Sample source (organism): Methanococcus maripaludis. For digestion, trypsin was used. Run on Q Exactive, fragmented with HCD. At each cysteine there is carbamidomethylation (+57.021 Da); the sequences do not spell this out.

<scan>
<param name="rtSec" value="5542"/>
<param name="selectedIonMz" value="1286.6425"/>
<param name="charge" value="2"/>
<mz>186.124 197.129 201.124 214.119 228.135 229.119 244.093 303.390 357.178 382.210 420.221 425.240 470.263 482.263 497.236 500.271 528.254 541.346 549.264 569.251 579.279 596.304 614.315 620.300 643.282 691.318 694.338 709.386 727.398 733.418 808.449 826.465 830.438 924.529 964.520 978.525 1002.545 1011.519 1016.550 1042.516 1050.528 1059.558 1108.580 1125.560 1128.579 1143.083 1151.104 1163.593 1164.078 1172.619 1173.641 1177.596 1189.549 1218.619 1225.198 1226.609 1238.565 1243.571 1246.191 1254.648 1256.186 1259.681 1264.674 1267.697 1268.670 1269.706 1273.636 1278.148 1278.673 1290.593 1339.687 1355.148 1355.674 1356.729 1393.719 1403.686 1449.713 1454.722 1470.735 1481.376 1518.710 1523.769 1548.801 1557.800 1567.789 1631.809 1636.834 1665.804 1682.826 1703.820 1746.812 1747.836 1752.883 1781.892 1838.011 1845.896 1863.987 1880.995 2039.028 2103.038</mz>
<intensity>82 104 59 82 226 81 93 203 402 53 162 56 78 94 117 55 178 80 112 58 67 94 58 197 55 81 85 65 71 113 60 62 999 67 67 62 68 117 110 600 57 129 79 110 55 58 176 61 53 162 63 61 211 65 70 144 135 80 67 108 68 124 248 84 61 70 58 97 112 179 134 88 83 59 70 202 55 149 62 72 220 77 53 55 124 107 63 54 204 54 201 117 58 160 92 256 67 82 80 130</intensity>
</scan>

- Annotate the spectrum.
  [(201.124, "TV internal"), (228.135, "b2"), (229.119, "DL internal"), (244.093, "NE internal"), (357.178, "b3"), (420.221, "y4"), (470.263, "b4"), (549.264, "y5"), (620.300, "y6"), (709.386, "b7-H2O"), (727.398, "b7"), (808.449, "b8-H2O"), (826.465, "b8"), (830.438, "y8"), (1042.516, "y10"), (1125.560, "y11-CH4SO"), (1164.078, "y22-H2O^2+"), (1189.549, "y11"), (1226.609, "y12-CH4SO"), (1254.648, "precursor-CH4SO^2+"), (1264.674, "b12-H2O"), (1278.148, "precursor-NH3^2+"), (1290.593, "y12"), (1339.687, "y13-CH4SO"), (1403.686, "y13"), (1454.722, "y14-CH4SO"), (1518.710, "y14"), (1567.789, "y15-CH4SO"), (1631.809, "y15"), (1682.826, "y16-CH4SO"), (1746.812, "y16"), (1781.892, "y17-CH4SO"), (1845.896, "y17"), (2039.028, "y20-CH4SO"), (2103.038, "y20")]

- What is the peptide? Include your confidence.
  {"INEIGTVVDLDLTM[Oxidation]PDPIAESSAR": 0.99}

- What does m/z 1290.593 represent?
  The signal at m/z 1290.593 is annotated y12: the last 12 residues (TMPDPIAESSAR), charge 1+.